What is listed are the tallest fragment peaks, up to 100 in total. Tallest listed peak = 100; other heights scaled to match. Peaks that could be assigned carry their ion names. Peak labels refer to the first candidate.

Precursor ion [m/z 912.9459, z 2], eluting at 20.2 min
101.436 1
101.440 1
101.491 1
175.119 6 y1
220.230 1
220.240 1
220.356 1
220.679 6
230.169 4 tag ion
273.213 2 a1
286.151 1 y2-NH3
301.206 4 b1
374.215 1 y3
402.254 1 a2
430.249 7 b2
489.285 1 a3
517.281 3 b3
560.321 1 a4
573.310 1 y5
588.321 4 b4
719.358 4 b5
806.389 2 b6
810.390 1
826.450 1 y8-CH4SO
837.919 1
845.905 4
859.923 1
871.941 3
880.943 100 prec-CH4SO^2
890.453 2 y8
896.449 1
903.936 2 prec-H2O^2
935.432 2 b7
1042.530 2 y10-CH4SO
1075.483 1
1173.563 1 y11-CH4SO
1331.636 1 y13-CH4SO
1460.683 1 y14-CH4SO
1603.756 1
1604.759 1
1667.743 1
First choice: [+229.1629]-AESAMSEGM[+15.9949]LQAAQR (high)
Mods: a TMT 6/10/11-plex tag on the N-terminus and oxidation on M9
Elemental formula: C70[13C]4H126N21[15N]O27S2
Error: +3.5 ppm
Intensity explained: 84%
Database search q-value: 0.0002
Neutral mass: 1823.877 Da
Residues the ladder does not order: G8-L10, Q11-A12, A13-Q14

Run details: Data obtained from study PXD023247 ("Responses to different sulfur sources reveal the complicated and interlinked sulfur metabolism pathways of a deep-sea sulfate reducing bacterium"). Species sampled: Oceanidesulfovibrio marinus. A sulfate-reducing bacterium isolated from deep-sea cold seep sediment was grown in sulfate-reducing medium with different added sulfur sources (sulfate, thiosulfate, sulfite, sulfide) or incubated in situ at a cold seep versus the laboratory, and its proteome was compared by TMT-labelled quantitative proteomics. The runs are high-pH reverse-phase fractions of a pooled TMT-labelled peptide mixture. Conditions of this sample: run type: fraction series; strain: CS1; material: cells. Proteins were proteolysed with trypsin. Instrument: Q Exactive Plus, HCD.